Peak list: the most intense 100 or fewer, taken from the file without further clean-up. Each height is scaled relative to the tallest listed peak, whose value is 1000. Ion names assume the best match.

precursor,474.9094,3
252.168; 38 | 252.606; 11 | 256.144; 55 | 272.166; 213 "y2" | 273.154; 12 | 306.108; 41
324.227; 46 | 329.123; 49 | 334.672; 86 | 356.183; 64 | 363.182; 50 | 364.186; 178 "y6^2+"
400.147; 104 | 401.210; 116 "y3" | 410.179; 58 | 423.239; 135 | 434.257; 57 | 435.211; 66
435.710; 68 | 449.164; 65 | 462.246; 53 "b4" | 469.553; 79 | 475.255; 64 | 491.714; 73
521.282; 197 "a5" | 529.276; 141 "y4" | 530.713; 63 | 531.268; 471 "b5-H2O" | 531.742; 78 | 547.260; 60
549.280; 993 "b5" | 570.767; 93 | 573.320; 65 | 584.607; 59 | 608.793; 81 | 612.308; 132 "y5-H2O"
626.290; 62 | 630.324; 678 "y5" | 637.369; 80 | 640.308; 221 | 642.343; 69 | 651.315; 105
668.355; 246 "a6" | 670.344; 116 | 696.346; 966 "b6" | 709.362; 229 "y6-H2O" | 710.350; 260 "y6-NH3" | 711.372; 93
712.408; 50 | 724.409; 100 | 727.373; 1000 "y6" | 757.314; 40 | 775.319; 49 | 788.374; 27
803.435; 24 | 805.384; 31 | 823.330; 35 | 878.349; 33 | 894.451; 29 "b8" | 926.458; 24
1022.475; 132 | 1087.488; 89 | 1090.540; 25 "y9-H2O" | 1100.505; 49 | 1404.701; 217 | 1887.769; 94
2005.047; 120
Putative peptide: RTGFSFPTQEPR
Estimated probability: 99%
Mass error: +0.8 ppm
Intensity explained: 62%
Backbone bonds with an ion: 7 of 11
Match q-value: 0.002
From protein: Vinexin (SORBS3, O60504)
Precursor neutral mass: 1421.706 Da

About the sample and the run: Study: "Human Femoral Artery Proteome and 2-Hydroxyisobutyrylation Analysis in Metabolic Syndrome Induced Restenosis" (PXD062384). The biological material was derived from Homo sapiens. The peptides come from proteins digested with trypsin. Measurements were performed with timsTOF Pro as the instrument. Fragment m/z values are singly charged equivalents where a charge could be assigned, and as recorded otherwise.